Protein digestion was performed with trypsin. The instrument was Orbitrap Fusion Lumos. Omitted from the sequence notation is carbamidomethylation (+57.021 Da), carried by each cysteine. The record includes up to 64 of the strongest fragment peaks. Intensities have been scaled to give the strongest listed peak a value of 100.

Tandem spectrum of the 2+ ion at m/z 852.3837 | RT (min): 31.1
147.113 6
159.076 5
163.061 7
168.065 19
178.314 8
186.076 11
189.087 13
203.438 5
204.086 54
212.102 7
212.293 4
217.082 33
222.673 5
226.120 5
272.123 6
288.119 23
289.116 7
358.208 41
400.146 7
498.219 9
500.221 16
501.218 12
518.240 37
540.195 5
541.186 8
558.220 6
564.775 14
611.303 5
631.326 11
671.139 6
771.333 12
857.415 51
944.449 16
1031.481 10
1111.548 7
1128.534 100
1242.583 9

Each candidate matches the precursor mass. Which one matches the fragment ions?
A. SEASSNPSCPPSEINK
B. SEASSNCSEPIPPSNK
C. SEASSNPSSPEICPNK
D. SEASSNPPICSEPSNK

Answer: C

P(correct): 99%
Peak labels: 147.11 (y_1); 358.21 (y_3); 518.24 (y_4); 631.33 (y_5); 857.42 (y_7); 944.45 (y_8); 1031.48 (y_9); 1128.53 (y_10); 564.78 (y_10^2); 1242.58 (y_11); 217.08 (b_2); 288.12 (b_3); 501.22 (y_4-NH3); 558.22 (b_6-H2O); 189.09 (a_2); 159.08 (internal AS); 212.10 (internal NP); 272.12 (internal PSS); 289.12 (internal SSN); 498.22 (internal PSSPE); 500.22 (internal PEIC); 611.30 (internal PSSPEI)